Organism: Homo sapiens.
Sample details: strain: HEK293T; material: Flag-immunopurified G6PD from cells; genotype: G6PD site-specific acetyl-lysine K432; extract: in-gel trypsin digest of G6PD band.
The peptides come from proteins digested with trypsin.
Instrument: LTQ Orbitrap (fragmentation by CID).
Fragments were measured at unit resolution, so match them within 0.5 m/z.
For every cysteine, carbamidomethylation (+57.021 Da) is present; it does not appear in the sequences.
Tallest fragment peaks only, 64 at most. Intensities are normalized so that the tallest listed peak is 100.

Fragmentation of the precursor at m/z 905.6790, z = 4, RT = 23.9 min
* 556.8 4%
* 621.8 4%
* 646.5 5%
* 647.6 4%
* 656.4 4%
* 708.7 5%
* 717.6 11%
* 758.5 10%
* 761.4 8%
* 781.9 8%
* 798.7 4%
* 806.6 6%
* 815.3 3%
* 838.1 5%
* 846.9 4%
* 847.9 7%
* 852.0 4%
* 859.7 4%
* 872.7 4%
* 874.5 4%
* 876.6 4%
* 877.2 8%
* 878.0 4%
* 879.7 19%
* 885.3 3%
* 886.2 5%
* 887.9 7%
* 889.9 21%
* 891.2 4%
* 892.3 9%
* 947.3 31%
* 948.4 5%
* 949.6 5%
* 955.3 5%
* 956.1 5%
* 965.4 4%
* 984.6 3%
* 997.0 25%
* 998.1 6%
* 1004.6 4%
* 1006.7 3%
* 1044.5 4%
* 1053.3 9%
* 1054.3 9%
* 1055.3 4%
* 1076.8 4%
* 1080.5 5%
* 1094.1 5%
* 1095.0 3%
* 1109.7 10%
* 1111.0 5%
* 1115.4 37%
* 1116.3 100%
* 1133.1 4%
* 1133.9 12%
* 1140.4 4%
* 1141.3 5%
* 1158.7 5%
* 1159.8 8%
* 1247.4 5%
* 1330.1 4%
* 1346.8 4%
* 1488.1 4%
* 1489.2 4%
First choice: DVMQNHLLQM[Dioxidation]LCLVAMEKPASTNSDDVRDEK
Match confidence: uncertain
Competing matches: DVM[Dioxidation]QNHLLQMLCLVAMEKPASTNSDDVRDEK (outside chance)
The fragments leave the site open.
Observed mass: 3618.687 Da
Peaks accounted for for the first candidate: {"y5": 646.5, "y13++": 717.6, "b12++": 758.5, "y6": 761.4, "y14++": 781.9, "y7": 876.6, "y17++": 947.3, "y19++": 1053.3, "b18++": 1094.1, "b29+++": 1115.4, "y20++": 1133.1, "b19-H2O++ or b19-NH3++": 1133.9}